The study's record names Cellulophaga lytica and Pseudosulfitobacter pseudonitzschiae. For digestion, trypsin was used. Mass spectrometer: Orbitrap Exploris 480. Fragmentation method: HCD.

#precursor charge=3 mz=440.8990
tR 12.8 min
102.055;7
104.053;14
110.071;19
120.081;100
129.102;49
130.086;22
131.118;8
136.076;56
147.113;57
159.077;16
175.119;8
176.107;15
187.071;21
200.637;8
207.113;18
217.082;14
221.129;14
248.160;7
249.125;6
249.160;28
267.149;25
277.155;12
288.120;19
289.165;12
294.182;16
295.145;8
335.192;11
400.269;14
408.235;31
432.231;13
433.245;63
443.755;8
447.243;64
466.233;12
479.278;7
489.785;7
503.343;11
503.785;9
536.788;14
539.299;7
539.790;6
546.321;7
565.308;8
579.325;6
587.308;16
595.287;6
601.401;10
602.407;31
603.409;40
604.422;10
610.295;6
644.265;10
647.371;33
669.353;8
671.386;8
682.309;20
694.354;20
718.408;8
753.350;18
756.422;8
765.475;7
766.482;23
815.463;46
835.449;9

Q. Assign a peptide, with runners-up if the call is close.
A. FTDAAPTKDNLK (99%)

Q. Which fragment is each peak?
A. 120.08 = Imm-F, 129.10 = y1-H2O, 130.09 = y1-NH3, 147.11 = y1, 221.13 = a2, 249.13 = b2, 288.12 = internal TDA, 408.24 = y7(2+), 443.76 = y8(2+), 479.28 = y9(2+), 536.79 = y10(2+), 587.31 = y11(2+), 718.41 = y6, 815.46 = y7